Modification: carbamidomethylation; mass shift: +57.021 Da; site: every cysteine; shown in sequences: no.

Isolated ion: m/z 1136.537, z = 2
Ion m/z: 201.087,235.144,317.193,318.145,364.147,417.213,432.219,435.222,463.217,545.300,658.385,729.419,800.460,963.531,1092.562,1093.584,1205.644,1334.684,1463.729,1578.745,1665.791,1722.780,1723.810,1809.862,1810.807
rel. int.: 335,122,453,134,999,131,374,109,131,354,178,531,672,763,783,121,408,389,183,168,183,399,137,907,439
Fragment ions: 317.193 y3 | 432.219 y4 | 545.300 y5 | 658.385 y6 | 729.419 y7 | 800.460 y8 | 963.531 y9 | 1092.562 y10 | 1205.644 y11 | 1334.684 y12 | 1463.729 y13 | 1578.745 y14 | 1665.791 y15 | 1809.862 y17 | 201.087 b2 | 364.147 b3 | 463.217 b4 | 435.222 a4
Plausible peptides: {"EAYVSGSDEELEYAALLDAAR": 0.99}
Modifications: none; Formula: C98H150N24O38; Backbone bonds with an ion: 16 of 20; Organism: Amycolatopsis mediterranei

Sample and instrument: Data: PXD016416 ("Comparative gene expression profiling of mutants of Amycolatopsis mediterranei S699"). The biological source of the sample is Amycolatopsis mediterranei S699. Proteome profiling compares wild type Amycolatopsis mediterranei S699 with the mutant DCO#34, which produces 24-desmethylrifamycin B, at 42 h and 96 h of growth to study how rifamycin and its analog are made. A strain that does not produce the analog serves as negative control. Sample details: material: cells. The protease used was trypsin. The instrument was Q Exactive.